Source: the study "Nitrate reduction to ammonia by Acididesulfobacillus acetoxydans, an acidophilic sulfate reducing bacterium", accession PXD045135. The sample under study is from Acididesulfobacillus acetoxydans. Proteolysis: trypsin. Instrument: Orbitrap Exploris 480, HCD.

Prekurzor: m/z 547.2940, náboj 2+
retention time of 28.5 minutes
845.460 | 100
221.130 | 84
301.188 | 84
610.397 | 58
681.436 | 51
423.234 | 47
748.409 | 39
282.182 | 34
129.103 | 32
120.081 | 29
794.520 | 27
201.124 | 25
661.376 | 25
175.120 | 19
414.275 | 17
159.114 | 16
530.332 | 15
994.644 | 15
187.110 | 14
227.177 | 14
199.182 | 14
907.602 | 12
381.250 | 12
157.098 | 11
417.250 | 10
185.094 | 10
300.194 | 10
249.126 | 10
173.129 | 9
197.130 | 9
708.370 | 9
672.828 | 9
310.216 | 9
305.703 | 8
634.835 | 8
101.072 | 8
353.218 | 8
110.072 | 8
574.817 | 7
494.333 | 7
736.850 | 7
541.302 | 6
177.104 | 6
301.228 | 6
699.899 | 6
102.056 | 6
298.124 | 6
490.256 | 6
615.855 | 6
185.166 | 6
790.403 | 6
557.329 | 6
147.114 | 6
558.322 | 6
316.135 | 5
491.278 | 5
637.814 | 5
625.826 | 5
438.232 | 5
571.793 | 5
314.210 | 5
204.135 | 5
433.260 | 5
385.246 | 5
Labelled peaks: 175.120 is y1 +R; 417.250 is y3 +IE; 530.332 is y4 +L; 661.376 is y5 +M; 748.409 is y6 +S; 845.460 is y7 +P; 423.234 is y7++; 249.126 is b2 +TF; 221.130 is a2; 298.124 is int PSM-H2O; 316.135 is int PSM; 102.056 is immonium E; 120.081 is immonium F
ID: TFPSMLIER, 0.99
Formula: C49H80N12O14S | Explained intensity: 37% | Backbone bonds with an ion: 6 of 8 | Precursor neutral mass: 1092.573 Da
Further peaks fit a co-eluting peptide: VSLLAPVLPGK (2+, m/z 547.35): 147.114 is y1; 187.110 is b2; 204.135 is y2; 300.194 is b3; 301.188 is y3; 414.275 is y4; 610.397 is y6; 681.436 is y7; 794.520 is y8; 907.602 is y9; 994.644 is y10